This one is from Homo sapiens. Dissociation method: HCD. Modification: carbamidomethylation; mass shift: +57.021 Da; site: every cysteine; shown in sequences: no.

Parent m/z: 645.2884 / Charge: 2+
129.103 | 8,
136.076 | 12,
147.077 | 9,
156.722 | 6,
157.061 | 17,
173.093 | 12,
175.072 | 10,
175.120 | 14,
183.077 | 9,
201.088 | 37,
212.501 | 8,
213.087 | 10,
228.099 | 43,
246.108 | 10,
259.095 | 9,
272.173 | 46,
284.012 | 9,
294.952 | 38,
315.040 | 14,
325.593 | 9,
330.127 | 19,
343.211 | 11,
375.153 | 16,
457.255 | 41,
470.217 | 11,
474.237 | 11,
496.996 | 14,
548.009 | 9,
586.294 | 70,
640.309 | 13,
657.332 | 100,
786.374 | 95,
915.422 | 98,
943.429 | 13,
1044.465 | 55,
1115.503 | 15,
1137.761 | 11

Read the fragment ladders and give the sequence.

The neutral mass calculated from the precursor m/z 645.2884 and charge 2+ is 1288.562 Da.

y ions, from the C-terminus, starting at water plus a proton (19.018):
y1 175.120: +156.102 = R
y2 272.173: +97.053 = P
y3 343.211: +71.038 = A
y4 457.255: +114.044 = N
y5 586.294: +129.039 = E
y6 657.332: +71.038 = A
y7 786.374: +129.042 = E
y8 915.422: +129.048 = E
y9 1044.465: +129.043 = E
y10 1115.503: +71.038 = A
Remaining mass between the last y ion and MH+: 174.07 = maybe S + S

The b series is read from the N-terminus and starts from a proton (1.007):
b2 175.072: +174.065 = maybe S + S
b3 246.108: +71.036 = A
b4 375.153: +129.045 = E

Combined: [174.065 Da]AEEEAENAPR. These steps give only the mass of each gap.

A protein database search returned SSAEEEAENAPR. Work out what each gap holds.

SS accounts for the 174.065 gap (calc. 174.064).
Whole peptide: calculated 1288.553 Da, measured 1288.562.

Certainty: 0.99
Matched peaks: a2 (147.077) | b2-H2O (157.061) | int. AE-CO (173.093) | b2 (175.072) | y1 (175.120) | int. AE-H2O (183.077) | int. AE (201.088) | b3-H2O (228.099) | b3 (246.108) | int. EE (259.095) | y2 (272.173) | y3 (343.211) | b4 (375.153) | y4 (457.255) | y5 (586.294) | y6-NH3 (640.309) | y6 (657.332) | y7 (786.374) | y8 (915.422) | y9 (1044.465) | y10 (1115.503)